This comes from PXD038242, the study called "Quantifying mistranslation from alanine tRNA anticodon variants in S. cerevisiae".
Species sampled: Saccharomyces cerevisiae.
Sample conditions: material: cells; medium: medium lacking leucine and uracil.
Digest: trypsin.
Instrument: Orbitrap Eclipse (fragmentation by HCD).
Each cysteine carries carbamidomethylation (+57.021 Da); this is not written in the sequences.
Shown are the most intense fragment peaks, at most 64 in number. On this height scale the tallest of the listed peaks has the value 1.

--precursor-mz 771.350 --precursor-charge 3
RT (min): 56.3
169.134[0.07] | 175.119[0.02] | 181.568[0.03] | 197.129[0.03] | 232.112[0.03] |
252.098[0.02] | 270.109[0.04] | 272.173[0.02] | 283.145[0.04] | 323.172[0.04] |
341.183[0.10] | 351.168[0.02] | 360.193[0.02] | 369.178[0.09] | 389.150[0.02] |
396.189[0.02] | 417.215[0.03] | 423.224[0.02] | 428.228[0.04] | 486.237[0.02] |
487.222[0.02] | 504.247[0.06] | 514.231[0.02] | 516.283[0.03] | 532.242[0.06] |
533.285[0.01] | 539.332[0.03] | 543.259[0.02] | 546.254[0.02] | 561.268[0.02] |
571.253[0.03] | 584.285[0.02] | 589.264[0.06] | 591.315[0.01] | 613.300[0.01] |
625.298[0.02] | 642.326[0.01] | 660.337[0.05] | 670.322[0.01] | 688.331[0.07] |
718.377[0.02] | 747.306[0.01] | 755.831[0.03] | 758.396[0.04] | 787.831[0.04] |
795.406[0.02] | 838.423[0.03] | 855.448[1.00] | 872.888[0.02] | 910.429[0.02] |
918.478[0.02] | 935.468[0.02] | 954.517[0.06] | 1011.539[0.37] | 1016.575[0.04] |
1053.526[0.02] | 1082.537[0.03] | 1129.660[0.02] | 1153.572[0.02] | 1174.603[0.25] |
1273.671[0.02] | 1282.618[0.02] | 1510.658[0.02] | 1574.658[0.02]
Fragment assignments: 175.119 y1 | 747.306 y6 | 1574.658 y12 | 787.831 y12++ | 872.888 y13++ | 1510.658 y12-CH4SO | 755.831 y12-CH4SO++ | 283.145 a2
Sequence: FYSGIK[+42.0106]PQEYYFHCM[+15.9949]AGR
Estimated confidence: 60%
Neutral mass: 2311.028 Da